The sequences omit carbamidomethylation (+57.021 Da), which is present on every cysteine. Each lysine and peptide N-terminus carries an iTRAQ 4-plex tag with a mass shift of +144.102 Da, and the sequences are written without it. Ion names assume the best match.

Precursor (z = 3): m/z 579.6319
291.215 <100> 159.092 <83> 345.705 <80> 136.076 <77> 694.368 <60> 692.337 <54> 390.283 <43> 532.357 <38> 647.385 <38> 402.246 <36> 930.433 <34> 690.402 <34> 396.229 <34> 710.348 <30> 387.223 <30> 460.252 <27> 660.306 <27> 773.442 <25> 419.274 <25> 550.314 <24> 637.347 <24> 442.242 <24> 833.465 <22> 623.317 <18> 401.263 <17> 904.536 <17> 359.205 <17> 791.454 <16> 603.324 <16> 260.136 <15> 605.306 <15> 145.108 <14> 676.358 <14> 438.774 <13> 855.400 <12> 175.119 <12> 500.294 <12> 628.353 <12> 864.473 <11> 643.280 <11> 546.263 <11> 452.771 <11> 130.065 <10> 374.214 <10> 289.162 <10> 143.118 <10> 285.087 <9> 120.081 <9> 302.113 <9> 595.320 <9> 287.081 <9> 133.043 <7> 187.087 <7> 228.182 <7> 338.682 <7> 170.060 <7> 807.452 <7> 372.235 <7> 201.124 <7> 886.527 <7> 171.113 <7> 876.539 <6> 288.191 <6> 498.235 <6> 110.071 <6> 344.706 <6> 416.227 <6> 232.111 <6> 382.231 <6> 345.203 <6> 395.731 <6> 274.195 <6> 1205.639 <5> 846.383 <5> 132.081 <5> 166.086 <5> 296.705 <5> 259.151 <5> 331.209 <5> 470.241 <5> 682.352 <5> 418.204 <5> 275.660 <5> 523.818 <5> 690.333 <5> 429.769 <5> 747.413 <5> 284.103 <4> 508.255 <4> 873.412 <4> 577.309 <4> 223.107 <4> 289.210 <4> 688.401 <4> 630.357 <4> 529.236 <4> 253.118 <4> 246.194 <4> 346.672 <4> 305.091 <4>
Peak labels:
291.215 y1
136.076 Y immonium
694.368 y5
692.337 b5-H2O
390.283 y2
930.433 b7
710.348 b5
460.252 b3
550.314 y3
637.347 y4
442.242 b3-H2O
623.317 b4
359.205 b2
260.136 b1
605.306 b4-H2O
145.108 whole tag
676.358 y5-H2O
855.400 b6-H2O
864.473 y7
595.320 a4
287.081 int. GSC-H2O
133.043 C(cam) immonium
338.682 y5-H2O²⁺
807.452 y6
331.209 a2
682.352 a5
275.660 y3²⁺
873.412 b6
305.091 int. GSC
Ranking: {"DVTYSYGLGSCVK": 0.99}
Modified residues: only the fixed ones
Formula: C71[13C]6H121N17[15N]2O24S
Theoretical neutral mass: 1735.8695 Da
Mass error: +2.5 ppm
Intensity explained: 43%
Bonds covered: 12 of 12
From protein: Outer dense fiber protein 1 (Odf1, Q61999)
Location: 171-183
Taxon: Mus musculus
Measured neutral mass: 1735.874 Da

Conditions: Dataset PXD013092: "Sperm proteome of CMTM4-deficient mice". Taxonomy: Mus musculus. Proteolytic enzyme: trypsin. Spectra from Q Exactive.